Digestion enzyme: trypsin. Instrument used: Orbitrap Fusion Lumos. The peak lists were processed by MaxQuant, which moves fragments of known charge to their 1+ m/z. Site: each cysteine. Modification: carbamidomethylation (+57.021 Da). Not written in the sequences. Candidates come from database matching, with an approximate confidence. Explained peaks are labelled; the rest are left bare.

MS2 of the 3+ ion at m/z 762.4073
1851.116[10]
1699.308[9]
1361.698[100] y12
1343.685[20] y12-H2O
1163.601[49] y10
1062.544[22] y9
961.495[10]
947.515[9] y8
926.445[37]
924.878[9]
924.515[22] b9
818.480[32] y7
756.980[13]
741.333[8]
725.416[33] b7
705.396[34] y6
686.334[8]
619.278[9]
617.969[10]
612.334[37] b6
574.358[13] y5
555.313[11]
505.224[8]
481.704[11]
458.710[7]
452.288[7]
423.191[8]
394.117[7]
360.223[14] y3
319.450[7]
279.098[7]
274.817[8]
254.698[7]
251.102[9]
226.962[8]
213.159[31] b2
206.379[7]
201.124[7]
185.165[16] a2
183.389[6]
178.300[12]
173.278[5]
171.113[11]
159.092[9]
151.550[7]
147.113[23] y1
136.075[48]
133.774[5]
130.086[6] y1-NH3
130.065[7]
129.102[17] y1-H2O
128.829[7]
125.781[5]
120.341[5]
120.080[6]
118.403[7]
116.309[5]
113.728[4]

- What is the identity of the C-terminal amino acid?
  Lysine (K)

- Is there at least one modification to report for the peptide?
  No modification to report.

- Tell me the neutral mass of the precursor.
  2284.200 Da, which is the difference m/z − 1.00728 multiplied by 3.

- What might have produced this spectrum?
  VLAEQALAQPTTDELMTLVNK
Posterior probability: 99%
Close rivals: none

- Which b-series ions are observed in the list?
  b2, b6, b7 and b9.

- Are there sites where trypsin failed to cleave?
  No site was missed.

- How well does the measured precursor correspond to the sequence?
  The calculated m/z comes out at 762.4068, for an error of +0.7 ppm.

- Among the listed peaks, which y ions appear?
  y1, y3, y5, y6, y7, y8, y9, y10 and y12.